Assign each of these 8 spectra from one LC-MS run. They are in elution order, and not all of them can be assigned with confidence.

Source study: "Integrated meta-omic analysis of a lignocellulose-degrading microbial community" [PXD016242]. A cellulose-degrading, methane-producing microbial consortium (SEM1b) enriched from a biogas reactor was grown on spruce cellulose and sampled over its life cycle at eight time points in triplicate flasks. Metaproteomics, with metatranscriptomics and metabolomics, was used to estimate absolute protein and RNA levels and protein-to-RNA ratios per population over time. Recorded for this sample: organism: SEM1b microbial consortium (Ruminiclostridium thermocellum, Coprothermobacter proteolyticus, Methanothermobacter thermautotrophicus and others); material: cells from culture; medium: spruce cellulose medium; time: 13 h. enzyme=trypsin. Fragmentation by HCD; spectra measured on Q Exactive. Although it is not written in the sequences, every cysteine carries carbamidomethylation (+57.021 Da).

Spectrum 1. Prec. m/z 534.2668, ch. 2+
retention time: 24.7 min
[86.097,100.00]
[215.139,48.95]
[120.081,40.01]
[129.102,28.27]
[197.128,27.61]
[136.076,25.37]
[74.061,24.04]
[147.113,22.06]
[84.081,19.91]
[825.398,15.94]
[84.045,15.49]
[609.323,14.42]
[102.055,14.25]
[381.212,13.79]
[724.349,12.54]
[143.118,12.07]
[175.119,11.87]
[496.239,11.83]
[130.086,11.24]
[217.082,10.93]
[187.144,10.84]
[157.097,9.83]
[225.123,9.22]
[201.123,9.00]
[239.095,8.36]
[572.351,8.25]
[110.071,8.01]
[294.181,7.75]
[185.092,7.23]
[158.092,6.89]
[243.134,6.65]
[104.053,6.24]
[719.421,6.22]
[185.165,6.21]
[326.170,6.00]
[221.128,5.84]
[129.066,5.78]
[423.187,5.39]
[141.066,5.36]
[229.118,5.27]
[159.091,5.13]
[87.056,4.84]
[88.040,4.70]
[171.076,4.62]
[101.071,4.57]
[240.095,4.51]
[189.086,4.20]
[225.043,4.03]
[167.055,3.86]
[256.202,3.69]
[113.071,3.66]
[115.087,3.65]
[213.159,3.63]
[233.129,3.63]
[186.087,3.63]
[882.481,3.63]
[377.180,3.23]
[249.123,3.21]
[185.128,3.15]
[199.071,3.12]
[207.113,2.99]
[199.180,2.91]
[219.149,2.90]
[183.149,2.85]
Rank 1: ELTDLN(+0.98)SFK
Certainty: 99%
Could also be: n/a
Molecular formula: C47H74N10O18; Theoretical neutral mass: 1066.5183 Da; Order not fixed by the main ion series: E1-L2
Peak annotations: immonium T at 74.061, immonium E-H2O at 84.045, immonium K-NH3 at 84.081, immonium L/I at 86.097, immonium D at 88.040, a(1) at 102.055, immonium F at 120.081, y(1)-H2O at 129.102, y(1)-NH3 at 130.086, y(1) at 147.113, internal TD-CO at 189.086, internal TD-H2O at 199.071, internal DL-CO at 201.123, a(2) at 215.139, internal TD at 217.082, b(2)-H2O at 225.123, internal DL at 229.118, b(2) at 243.134, y(2) at 294.181, b(3)-H2O at 326.170, y(3) at 381.212, y(4) at 496.239, y(5) at 609.323, y(6) at 724.349, y(7) at 825.398

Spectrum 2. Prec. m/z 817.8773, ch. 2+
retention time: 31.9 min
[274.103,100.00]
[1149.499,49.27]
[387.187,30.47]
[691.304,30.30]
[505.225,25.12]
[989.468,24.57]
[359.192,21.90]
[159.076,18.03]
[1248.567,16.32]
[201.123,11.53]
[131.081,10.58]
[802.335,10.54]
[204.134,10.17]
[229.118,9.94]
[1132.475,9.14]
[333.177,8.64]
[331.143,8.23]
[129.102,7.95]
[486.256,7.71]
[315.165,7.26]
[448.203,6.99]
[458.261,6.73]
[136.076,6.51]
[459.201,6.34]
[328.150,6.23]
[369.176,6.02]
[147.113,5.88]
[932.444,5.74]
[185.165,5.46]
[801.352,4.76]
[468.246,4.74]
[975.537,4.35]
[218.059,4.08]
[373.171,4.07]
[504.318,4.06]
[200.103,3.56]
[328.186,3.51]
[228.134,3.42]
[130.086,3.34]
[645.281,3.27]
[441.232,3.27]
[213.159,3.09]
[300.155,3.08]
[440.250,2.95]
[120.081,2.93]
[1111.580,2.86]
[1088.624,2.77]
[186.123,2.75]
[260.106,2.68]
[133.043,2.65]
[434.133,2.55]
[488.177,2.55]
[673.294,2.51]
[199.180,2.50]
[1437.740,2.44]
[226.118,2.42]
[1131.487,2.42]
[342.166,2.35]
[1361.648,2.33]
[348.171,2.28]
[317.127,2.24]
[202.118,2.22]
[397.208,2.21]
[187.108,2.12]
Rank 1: SADLVCGLQWGDEGK
Certainty: 99%
Could also be: n/a
Molecular formula: C69H107N19O25S; Theoretical neutral mass: 1633.7406 Da; Peptide ends: one end was not made by the enzyme; Order not fixed by the main ion series: S1-A2, L8-Q9
Peak annotations: y(1)-H2O at 129.102, y(1)-NH3 at 130.086, a(2) at 131.081, immonium C(cam) at 133.043, y(1) at 147.113, b(2) at 159.076, internal LV-CO at 185.165, y(2)-H2O at 186.123, y(2)-NH3 at 187.108, internal DL-CO at 201.123, y(2) at 204.134, internal LV at 213.159, internal CG at 218.059, internal DL at 229.118, internal VC at 260.106, b(3) at 274.103, internal ADL at 300.155, y(3)-H2O at 315.165, internal VCG at 317.127, internal DLV at 328.186, internal CGL at 331.143, y(3) at 333.177, a(4) at 359.192, b(4)-H2O at 369.176, b(4) at 387.187, y(4) at 448.203, a(5) at 458.261, internal CGLQ at 459.201, b(5)-H2O at 468.246, b(5) at 486.256, internal WGDE at 488.177, y(5) at 505.225, y(6)-H2O at 673.294, y(6) at 691.304, y(7)-H2O at 801.352, y(7)-NH3 at 802.335, y(8) at 932.444, y(9) at 989.468, y(10)-H2O at 1131.487, y(10)-NH3 at 1132.475, y(10) at 1149.499, y(11) at 1248.567, y(12) at 1361.648

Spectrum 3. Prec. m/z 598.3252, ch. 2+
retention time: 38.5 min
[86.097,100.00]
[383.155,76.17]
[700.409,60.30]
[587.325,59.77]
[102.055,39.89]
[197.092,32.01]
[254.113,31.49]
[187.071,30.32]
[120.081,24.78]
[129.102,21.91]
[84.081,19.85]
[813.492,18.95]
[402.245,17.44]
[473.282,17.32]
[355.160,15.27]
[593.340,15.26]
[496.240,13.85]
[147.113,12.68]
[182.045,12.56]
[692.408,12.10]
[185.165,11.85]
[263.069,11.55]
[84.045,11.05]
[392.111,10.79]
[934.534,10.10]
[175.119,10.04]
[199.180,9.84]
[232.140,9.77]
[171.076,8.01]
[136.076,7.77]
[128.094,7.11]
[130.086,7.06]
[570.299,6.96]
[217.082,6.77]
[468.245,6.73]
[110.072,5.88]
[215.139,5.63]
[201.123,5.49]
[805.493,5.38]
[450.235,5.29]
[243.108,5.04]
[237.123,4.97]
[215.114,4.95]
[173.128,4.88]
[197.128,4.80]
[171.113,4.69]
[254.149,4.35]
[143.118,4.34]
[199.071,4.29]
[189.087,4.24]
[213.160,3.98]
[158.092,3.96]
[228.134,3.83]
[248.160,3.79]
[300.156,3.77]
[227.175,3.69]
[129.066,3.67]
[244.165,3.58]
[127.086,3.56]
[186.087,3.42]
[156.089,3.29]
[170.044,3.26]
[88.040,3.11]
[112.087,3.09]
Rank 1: VN(-17.03)GEIINAGLGR
Certainty: 75%
Could also be: n/a
Peak annotations: immonium E-H2O at 84.045, immonium L/I at 86.097, immonium E at 102.055, immonium R-NH3 at 112.087, internal AG at 129.066, internal GL-CO at 143.118, y(1)-NH3 at 158.092, internal GL at 171.113, y(1) at 175.119, internal NA at 186.087, internal GE at 187.071, b(2) at 197.092, internal II-CO at 199.180, y(2)-NH3 at 215.114, internal II at 227.175, internal IN at 228.134, y(2) at 232.140, internal NAG at 243.108, b(3) at 254.113, internal GEI at 300.156, a(4) at 355.160, b(4) at 383.155, y(4) at 402.245, a(5) at 468.245, y(5) at 473.282, b(5) at 496.240, y(6)-NH3 at 570.299, y(6) at 587.325, y(7) at 700.409, y(8) at 813.492

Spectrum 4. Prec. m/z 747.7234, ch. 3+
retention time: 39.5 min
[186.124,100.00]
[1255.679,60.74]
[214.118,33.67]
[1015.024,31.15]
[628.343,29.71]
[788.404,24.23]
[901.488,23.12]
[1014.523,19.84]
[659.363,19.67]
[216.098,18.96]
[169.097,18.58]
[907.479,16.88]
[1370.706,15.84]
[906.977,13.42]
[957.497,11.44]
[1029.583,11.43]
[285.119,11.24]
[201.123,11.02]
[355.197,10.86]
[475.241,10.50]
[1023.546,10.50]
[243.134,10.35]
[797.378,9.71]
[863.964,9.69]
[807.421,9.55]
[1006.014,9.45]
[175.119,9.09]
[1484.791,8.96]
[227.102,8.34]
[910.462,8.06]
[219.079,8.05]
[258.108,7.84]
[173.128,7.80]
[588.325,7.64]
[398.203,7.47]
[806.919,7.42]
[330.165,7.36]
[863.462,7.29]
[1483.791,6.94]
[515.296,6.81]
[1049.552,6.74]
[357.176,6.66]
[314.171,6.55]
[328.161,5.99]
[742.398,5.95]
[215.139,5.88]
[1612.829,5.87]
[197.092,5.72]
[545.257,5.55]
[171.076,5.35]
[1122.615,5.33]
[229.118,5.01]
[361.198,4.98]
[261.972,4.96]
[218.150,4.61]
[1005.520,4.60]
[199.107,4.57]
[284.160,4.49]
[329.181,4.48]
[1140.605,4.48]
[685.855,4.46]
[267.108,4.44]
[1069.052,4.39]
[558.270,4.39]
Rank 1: NVNTSLELDPEKLEAINWR
Certainty: 75%
Could also be: n/a
Peak annotations: internal SL-CO at 173.128, y(1) at 175.119, a(2) at 186.124, b(2)-NH3 at 197.092, internal PE-CO at 199.107, internal SL at 201.123, b(2) at 214.118, internal LE-CO at 215.139, internal NT at 216.098, internal PE at 227.102, internal LD at 229.118, internal LE at 243.134, internal LEA at 314.171, b(3) at 328.161, internal SLE at 330.165, internal PEK at 355.197, y(2) at 361.198, y(3) at 475.241, y(8)²⁺ at 515.296, y(4) at 588.325, y(10)²⁺ at 628.343, y(5) at 659.363, y(11)²⁺ at 685.855, y(12)²⁺ at 742.398, y(6) at 788.404, y(13)²⁺ at 806.919, y(13)²⁺+i at 807.421, y(14)²⁺ at 863.462, y(14)²⁺+i at 863.964, y(7) at 901.488, y(15)²⁺ at 906.977, y(15)²⁺+i at 907.479, y(16)²⁺ at 957.497, y(17)-H2O²⁺ at 1005.520, y(17)-NH3²⁺ at 1006.014, y(17)²⁺ at 1014.523, y(17)²⁺+i at 1015.024, y(8) at 1029.583, y(9)-H2O at 1140.605, y(10) at 1255.679, y(11) at 1370.706, y(12) at 1483.791, y(12)+i at 1484.791, y(13) at 1612.829

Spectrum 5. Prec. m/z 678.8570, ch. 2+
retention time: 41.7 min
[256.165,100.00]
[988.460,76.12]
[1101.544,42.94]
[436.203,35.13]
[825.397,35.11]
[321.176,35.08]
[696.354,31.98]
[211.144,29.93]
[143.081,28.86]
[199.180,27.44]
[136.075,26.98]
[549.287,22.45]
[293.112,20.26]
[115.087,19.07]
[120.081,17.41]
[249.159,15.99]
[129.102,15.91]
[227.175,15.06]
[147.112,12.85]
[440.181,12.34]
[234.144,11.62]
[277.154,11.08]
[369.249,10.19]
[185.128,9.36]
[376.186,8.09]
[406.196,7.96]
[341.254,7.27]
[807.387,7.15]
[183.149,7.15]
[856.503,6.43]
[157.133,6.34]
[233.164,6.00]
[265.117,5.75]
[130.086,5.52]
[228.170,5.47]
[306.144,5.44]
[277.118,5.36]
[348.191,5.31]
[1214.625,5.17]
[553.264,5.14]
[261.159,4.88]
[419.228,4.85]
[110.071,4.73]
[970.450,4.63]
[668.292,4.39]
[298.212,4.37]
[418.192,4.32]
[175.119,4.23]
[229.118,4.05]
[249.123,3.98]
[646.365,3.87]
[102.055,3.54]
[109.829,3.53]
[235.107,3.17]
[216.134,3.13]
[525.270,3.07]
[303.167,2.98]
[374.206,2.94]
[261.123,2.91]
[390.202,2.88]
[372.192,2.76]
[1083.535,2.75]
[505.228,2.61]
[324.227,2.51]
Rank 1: unidentified

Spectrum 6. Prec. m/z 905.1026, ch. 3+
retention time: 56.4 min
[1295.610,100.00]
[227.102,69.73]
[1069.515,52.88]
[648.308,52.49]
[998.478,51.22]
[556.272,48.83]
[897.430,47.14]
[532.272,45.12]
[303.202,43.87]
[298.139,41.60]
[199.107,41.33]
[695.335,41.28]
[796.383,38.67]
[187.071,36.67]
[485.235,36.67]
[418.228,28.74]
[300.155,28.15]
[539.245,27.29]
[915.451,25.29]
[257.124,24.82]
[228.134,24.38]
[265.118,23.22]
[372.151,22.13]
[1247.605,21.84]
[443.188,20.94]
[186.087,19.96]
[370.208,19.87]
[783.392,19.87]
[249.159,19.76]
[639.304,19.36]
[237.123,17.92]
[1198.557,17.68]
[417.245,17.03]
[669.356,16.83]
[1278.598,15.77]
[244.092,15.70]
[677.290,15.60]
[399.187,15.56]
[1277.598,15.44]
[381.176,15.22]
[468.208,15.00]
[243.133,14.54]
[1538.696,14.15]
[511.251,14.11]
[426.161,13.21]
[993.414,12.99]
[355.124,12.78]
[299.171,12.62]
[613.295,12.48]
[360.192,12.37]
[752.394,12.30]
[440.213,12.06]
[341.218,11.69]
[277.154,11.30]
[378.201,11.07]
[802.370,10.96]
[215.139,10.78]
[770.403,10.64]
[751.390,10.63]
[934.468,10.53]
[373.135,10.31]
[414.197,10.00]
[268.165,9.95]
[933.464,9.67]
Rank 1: DAINAAITYLEGGEPEATTTYNN(+0.98)GVK
Certainty: 90%
Could also be: DAINAAITYLEGGEPEATTTYN(+0.98)NGVK (10%)
Molecular formula: C117H181N29O45; Theoretical neutral mass: 2712.2766 Da; Order not fixed by the main ion series: D1-A2, L10-E11, G12-E14, G24-K26
Peak annotations, assuming the first: internal NA at 186.087, b(2) at 187.071, internal EP-CO at 199.107, internal IT at 215.139, internal EP at 227.102, internal IN at 228.134, internal TY-CO at 237.123, internal LE at 243.133, internal EGG at 244.092, internal YL-CO at 249.159, internal NAA at 257.124, internal TY at 265.118, internal YL at 277.154, internal PEA at 298.139, internal AIN at 299.171, b(3) at 300.155, y(3) at 303.202, internal ITY-H2O at 360.192, internal AINA at 370.208, internal EGGE at 373.135, internal ITY at 378.201, internal PEAT at 399.187, b(4) at 414.197, y(4) at 418.228, y(8)-H2O²⁺ at 440.213, b(5)-NH3 at 468.208, b(5) at 485.235, y(5) at 532.272, b(6)-NH3 at 539.245, b(6) at 556.272, y(12)-H2O²⁺ at 639.304, y(12)²⁺ at 648.308, b(7) at 669.356, y(6) at 695.335, b(8)-H2O at 752.394, b(8) at 770.403, y(7) at 796.383, y(8) at 897.430, b(9)-H2O at 915.451, b(9) at 933.464, b(9)+i at 934.468, y(9) at 998.478, y(10) at 1069.515, y(11) at 1198.557, y(12)-H2O at 1277.598, y(12)-H2O+i at 1278.598, y(12) at 1295.610, y(15) at 1538.696

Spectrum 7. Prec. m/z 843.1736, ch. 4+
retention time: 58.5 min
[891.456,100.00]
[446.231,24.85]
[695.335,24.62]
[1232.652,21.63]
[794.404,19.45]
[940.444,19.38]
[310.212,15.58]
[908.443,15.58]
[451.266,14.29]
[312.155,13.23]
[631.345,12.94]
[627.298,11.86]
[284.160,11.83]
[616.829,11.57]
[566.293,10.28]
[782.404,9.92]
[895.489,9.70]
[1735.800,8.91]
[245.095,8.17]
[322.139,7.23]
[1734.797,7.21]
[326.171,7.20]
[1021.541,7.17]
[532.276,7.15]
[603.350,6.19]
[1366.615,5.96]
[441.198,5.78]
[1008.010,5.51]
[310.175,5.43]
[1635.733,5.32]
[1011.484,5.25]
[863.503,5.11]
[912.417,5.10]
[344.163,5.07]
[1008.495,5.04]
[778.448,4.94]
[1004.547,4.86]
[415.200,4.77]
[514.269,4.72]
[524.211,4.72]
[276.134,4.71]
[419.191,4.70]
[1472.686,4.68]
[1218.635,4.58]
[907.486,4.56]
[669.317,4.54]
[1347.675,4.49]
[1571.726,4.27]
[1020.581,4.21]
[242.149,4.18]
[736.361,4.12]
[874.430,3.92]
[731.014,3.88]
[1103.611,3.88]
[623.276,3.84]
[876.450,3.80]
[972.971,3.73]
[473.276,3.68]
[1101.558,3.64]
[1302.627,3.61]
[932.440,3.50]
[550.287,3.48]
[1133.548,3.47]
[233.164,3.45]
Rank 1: TGYPIVYTSADSVFQIAAHEDVIPVEDLYR isolated at M+1
Certainty: 85%
Could also be: n/a
Molecular formula: C154H230N36O49; Theoretical neutral mass: 3367.6612 Da; Order not fixed by the main ion series: T1-Y3, T8-V13, F14-H19, P24-V25, L28-R30
Peak annotations: internal QI at 242.149, internal FQ at 276.134, internal PIV at 310.212, b(3) at 322.139, internal PVE at 326.171, b(4) at 419.191, internal PVED at 441.198, y(7)²⁺ at 446.231, y(3) at 451.266, internal YPIV at 473.276, b(5)-H2O at 514.269, b(5) at 532.276, y(4) at 566.293, a(6) at 603.350, b(6) at 631.345, y(5) at 695.335, b(7) at 794.404, y(7)-NH3 at 874.430, y(7) at 891.456, y(8) at 1004.547, y(17)²⁺ at 1008.010, y(9) at 1103.611, y(10) at 1218.635, y(11) at 1347.675

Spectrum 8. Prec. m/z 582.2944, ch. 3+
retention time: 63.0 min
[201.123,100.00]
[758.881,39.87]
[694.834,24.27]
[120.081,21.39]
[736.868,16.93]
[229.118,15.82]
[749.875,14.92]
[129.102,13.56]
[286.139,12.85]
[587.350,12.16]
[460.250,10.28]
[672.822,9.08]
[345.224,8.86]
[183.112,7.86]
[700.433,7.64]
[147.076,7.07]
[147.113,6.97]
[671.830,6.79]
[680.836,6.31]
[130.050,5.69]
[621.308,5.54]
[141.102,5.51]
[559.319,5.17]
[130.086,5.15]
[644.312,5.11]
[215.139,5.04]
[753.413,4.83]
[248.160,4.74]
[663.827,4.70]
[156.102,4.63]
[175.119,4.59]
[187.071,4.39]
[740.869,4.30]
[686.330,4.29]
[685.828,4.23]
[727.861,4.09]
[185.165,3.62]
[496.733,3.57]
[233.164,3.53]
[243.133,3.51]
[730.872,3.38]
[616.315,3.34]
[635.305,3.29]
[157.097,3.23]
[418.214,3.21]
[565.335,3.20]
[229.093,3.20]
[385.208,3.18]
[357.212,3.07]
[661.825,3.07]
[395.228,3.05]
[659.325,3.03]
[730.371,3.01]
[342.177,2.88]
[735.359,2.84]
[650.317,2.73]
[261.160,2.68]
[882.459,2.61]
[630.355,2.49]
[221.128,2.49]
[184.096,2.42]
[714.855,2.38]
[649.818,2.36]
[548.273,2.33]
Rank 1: DLGVEVVIESTGLFTK, carrying a calcium ion in place of two protons (+37.947 Da) at an undetermined site
Certainty: 90%
Could also be: n/a
Peak annotations: immonium F at 120.081, y(1)-H2O at 129.102, y(1)-NH3 at 130.086, y(1) at 147.113, internal GV at 157.097, a(2) at 201.123, b(2) at 229.118, internal LF-CO at 233.164, y(2) at 248.160, internal LF at 261.160, b(3) at 286.139, a(4) at 357.212, b(4) at 385.208, y(3) at 395.228, y(5) at 565.335, y(11)²⁺ at 616.315, y(12)-H2O²⁺ at 671.830, y(12)²⁺ at 680.836, y(13)²⁺ at 730.371, y(13)²⁺+i at 730.872, y(14)-H2O²⁺ at 749.875, y(7) at 753.413, y(14)²⁺ at 758.881